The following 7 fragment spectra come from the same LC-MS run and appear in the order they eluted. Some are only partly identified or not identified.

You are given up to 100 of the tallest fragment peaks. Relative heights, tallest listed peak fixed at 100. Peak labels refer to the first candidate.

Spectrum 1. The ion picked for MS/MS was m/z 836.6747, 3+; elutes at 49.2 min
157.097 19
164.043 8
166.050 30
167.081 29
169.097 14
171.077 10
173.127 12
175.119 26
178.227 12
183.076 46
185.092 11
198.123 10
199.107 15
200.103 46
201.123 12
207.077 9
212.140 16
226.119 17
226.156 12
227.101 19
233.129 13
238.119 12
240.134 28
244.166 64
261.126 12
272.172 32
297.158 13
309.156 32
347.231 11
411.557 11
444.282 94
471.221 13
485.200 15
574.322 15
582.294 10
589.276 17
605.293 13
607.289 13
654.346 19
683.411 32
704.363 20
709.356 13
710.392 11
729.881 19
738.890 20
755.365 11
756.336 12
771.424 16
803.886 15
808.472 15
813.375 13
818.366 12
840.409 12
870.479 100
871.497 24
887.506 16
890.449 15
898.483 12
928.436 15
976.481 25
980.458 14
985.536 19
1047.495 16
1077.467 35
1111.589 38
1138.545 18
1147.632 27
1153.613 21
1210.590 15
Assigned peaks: y8-NH3 870.479; y4 444.282; b3-H2O 240.134; y10 1147.632; PYSEKV internal 704.363; y11^2 654.346; y8 887.506; y14-H2O^2 803.886; y10^2 574.322; PYSEK internal 605.293; y3 347.231; y13^2 755.365
Best match: GSLDS(ph)DNDDSDC(cam)PYSEKVPSIK (tentative); alternatively GS(ph)LDSDNDDSDC(cam)PYSEKVPSIK (speculative); alternatively GSLDSDNDDS(ph)DC(cam)PYSEKVPSIK (speculative)
The site of the modification is ambiguous.
Observed mass: 2507.002 Da

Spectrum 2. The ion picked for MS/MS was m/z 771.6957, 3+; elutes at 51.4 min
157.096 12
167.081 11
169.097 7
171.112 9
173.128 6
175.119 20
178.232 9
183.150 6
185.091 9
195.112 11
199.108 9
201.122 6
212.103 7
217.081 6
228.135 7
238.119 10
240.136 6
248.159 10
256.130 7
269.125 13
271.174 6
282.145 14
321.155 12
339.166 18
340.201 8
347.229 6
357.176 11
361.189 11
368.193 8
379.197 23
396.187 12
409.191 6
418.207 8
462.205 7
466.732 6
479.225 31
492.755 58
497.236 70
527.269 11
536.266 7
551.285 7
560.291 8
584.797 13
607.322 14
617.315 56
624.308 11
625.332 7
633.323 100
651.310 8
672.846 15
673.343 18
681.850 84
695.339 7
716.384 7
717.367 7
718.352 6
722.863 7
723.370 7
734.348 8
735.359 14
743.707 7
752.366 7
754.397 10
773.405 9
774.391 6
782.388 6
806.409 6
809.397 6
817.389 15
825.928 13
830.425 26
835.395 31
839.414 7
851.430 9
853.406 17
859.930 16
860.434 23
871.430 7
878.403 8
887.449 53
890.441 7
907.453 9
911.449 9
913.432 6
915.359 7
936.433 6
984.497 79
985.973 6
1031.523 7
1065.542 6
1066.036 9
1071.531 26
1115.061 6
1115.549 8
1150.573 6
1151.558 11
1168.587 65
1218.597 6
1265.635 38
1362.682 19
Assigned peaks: y14^2 633.323; y15^2 681.850; y11 984.497; b6-H3PO4 497.236; y13 1168.587; y11^2 492.755; y6 617.315; y10 887.449; y14 1265.635; y12 1071.531; y9 830.425; y19^2 iso1 860.434; PPPS internal 379.197; y1 175.119; y15 1362.682; b4-H2O 339.166; y15-NH3^2 673.343; b10-H3PO4 853.406; y19^2 859.930; y15-H2O^2 672.846; PPS internal 282.145; PGGG internal 269.125; y13^2 584.797; b5-H2O 396.187; GV internal 157.096; PP internal 195.112; SP-H2O internal 167.081; y13-NH3 1151.558; y12-H2O^2 527.269; b4 357.176; b3-H2O 238.119; SP internal 185.091; PT-CO internal 171.112; y8 773.405; y19-NH3^2 851.430; PT internal 199.108; b8-H3PO4 651.310; y5 560.291; PGGGV internal 368.193; y12^2 536.266; y16-H2O^2 723.370; PGG internal 212.103; y7 716.384; PGTTPP internal 551.285; a3 228.135; b9-H3PO4 752.366; b3 256.130; y13-H2O 1150.573; y17-NH3^2 774.391
Best match: ASPTGT(ph)PGTTPPPSPGGGVGGAAWR (fair); alternatively AS(ph)PTGTPGTTPPPSPGGGVGGAAWR (speculative); alternatively ASPT(ph)GTPGTTPPPSPGGGVGGAAWR (speculative)
The site of the modification is ambiguous.
Observed mass: 2312.065 Da

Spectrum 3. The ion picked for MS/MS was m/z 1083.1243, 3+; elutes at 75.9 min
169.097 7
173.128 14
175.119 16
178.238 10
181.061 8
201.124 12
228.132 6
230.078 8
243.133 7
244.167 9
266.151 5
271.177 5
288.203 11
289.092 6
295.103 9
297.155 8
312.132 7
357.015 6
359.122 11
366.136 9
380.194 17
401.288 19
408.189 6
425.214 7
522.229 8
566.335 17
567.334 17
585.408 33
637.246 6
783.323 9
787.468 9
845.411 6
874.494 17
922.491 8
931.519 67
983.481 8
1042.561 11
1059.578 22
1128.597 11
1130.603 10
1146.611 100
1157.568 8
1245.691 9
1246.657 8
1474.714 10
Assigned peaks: y11 1146.611; y9 931.519; y5 585.408; y10 1059.578; y3 401.288; y8 874.494; y1 175.119; NDE internal 359.122; y2 288.203; y11-H2O 1128.597; y10-NH3 1042.561; b7-H3PO4 783.323; y7 787.468; y12 1245.691; ND internal 230.078; LE internal 243.133; b4-H3PO4 425.214; b3-H3PO4 312.132; LN internal 228.132; y2-NH3 271.177
Best match: QNS(ph)LNDEC(cam)C(cam)QSDLEDNVSQGSSDALLLR (fair); alternatively QNSLNDEC(cam)C(cam)QS(ph)DLEDNVSQGSSDALLLR (speculative)
The site of the modification is ambiguous.
Observed mass: 3246.351 Da

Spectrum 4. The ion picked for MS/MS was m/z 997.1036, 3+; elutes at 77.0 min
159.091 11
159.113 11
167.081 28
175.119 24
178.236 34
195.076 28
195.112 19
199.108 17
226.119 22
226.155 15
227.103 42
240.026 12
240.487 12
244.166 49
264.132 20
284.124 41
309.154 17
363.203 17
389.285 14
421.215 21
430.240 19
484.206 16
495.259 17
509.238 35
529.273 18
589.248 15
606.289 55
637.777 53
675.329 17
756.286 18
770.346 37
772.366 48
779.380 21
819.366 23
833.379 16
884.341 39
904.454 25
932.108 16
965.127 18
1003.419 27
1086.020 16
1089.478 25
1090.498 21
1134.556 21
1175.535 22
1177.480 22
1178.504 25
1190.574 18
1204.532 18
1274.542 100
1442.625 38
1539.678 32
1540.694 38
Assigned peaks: y10 1274.542; PPPDAQ internal 606.289; y10^2 637.777; y2 244.166; GPE internal 284.124; y12 1442.625; y13^2 770.346; PPDAQ internal 509.238; y13 1539.678; b11 1089.478; y9 1177.480; AGP internal 226.119; y3 430.240; y22-H3PO4^2 1204.532; PPPA internal 363.203; y6 833.379; b5 484.206; y9^2 589.248; y2-H2O 226.155; immonium W 159.091
Best match: EAGPEPPPDAQPS(ph)PPPAPPSC(cam)WGC(cam)WPK (good)
Observed mass: 2988.289 Da

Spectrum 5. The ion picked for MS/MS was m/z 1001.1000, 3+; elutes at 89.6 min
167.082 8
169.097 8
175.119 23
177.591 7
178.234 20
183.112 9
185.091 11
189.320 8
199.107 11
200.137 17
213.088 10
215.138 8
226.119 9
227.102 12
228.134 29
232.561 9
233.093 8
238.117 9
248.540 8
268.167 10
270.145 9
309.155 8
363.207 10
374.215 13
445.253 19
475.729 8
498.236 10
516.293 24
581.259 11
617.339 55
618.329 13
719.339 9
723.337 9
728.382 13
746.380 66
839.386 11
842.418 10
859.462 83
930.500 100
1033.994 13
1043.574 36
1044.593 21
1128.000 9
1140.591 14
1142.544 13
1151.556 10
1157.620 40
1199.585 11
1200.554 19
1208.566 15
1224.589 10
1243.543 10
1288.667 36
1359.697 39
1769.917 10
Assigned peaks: y9 930.500; y8 859.462; y7 746.380; y6 617.339; y11 1157.620; y13 1359.697; y12 1288.667; y10 1043.574; b3 228.134; y5 516.293; y1 175.119; y4 445.253; a3 200.137; y11-NH3 1140.591; y3 374.215
Best match: GGLYNS(ph)MDS(ph)LDSNKAMNLALETAAAQR (speculative); alternatively GGLYNS(ph)MDSLDS(ph)NKAMNLALETAAAQR (speculative); alternatively GGLYNSMDS(ph)LDS(ph)NKAMNLALETAAAQR (speculative); alternatively GGLY(ph)NS(ph)MDSLDSNKAMNLALETAAAQR (speculative)
The site of the modification is ambiguous.
Observed mass: 3000.278 Da

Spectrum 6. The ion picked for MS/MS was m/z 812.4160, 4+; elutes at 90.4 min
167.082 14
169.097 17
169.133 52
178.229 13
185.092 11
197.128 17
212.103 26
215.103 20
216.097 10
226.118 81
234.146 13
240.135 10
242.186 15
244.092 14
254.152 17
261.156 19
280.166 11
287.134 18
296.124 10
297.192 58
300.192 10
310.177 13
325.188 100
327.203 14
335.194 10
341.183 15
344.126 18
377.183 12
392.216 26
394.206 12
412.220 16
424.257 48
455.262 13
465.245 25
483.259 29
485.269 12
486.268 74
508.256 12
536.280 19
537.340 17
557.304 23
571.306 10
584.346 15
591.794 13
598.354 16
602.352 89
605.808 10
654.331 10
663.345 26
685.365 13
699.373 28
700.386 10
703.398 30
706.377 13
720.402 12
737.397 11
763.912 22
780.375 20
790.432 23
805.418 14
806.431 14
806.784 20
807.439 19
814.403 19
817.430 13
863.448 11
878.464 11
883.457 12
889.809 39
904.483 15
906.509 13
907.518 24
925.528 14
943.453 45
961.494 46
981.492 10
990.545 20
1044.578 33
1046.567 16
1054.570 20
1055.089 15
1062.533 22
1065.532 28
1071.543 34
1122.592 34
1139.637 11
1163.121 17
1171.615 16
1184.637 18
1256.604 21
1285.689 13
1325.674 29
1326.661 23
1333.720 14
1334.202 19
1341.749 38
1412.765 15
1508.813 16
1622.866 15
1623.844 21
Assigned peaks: AGPV internal 325.188; y6 602.352; AGP internal 226.118; PGAVV internal 424.257; y10 961.494; y7 703.398; b6 483.259; y14-H3PO4 1325.674; y22-H3PO4^2 1065.532; y14-H3PO4^2 663.345; b3-H2O 212.103; y4 392.216; b6-H2O 465.245; y8 790.432; y11 1062.533; b17^2 763.912; b10 807.439; b4 287.134; GPV internal 254.152; PGAVVI internal 537.340; y24-H3PO4^2 1171.615; b17-H2O 1508.813; y17-H3PO4 1622.866; y9 904.483; y6-H2O 584.346; GAVV internal 327.203; y28-H3PO4^2 1333.720; y2 234.146; b11 906.509; a6 455.262; y12-H2O^2 571.306; SAG internal 216.097; y3 335.194
Best match: ASAGPVPGAVVIAEGLHPSLPS(ph)PTGNSTPLGTSK (good)
Observed mass: 3245.635 Da

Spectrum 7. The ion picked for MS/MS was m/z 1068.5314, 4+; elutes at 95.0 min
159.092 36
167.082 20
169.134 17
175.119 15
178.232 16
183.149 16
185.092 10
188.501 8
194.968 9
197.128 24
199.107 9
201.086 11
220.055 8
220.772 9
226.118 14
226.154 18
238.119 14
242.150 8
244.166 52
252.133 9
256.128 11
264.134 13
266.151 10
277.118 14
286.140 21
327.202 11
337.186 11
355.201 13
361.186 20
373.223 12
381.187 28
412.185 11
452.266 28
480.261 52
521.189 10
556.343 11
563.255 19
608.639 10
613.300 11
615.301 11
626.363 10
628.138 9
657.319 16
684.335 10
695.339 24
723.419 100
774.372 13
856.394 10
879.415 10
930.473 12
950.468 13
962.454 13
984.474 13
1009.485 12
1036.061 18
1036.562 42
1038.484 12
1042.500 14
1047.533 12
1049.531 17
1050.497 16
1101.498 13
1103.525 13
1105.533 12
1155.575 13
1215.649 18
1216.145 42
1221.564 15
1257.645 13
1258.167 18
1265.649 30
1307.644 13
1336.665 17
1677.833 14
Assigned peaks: y6 723.419; PPWV internal 480.261; y2 244.166; y9 1036.562; immonium W 159.092; b2 197.128; TPS internal 286.140; y2-H2O 226.154; b11 1049.531; a2 169.134; PSA-H2O internal 238.119; APG internal 226.118; y27^3 1042.500; b4 355.201; b10 950.468; b21^2 1105.533; PGQE internal 412.185; b4-H2O 337.186; PSA internal 256.128; a4 327.202; PSWLAE internal 684.335; y5 626.363; b3-H2O 266.151
Best match: VPSAPGQESPVPDTKST(ph)PPTRNEPTTPSWLAEIPPWVPK (speculative); alternatively VPSAPGQESPVPDTKSTPPTRNEPTTPS(ph)WLAEIPPWVPK (speculative); alternatively VPSAPGQESPVPDTKSTPPTRNEPTT(ph)PSWLAEIPPWVPK (speculative); alternatively VPSAPGQESPVPDTKS(ph)TPPTRNEPTTPSWLAEIPPWVPK (speculative)
The site of the modification is ambiguous.
Observed mass: 4270.096 Da

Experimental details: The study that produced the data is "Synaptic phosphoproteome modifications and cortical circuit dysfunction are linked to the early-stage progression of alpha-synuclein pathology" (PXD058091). The sample derives from Mus musculus. Sample conditions: strain: C57; material: sensorimotor cortex homogenate; treatment: monomeric alpha-synuclein (control); time: 3 months post-injection; extract: phosphopeptide enrichment (PolyMAC). Proteins were subjected to digestion with trypsin. Instrument: Orbitrap Fusion Lumos (fragmentation by HCD).